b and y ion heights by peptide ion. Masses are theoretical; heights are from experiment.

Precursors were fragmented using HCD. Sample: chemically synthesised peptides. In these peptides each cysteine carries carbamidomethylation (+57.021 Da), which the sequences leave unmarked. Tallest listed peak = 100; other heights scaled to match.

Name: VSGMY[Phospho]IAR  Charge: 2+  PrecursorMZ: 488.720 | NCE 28
175.12 9 y1
187.11 20 b2
244.13 4 b3
246.16 7 y2
359.24 7 y3
367.16 19 y5++
395.67 30 y6++
439.19 38 y7++
602.27 38 y4
733.31 13 y5
790.33 100 y6
877.36 85 y7

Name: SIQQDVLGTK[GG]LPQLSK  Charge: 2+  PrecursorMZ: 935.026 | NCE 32
147.11 4 y1
201.12 12 b2
234.14 10 y2
329.18 14 b3
347.23 14 y3
457.24 1 b4
475.29 4 y4
572.27 8 b5
572.34 100 y5
671.34 8 b6
685.42 21 y6
784.42 3 b7
927.56 8 y7
1028.61 10 y8
1085.63 46 y9
1184.63 1 b10
1198.72 27 y10
1297.78 11 y11
1412.81 10 y12
1540.87 4 y13

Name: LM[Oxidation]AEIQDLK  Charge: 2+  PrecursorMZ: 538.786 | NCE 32
147.11 14 y1
260.20 35 y2
261.13 23 b2
332.16 9 b3
375.22 14 y3
461.21 9 b4
482.24 8 y8++
503.28 13 y4
574.29 2 b5
616.37 23 y5
745.41 19 y6
816.45 100 y7
963.48 12 y8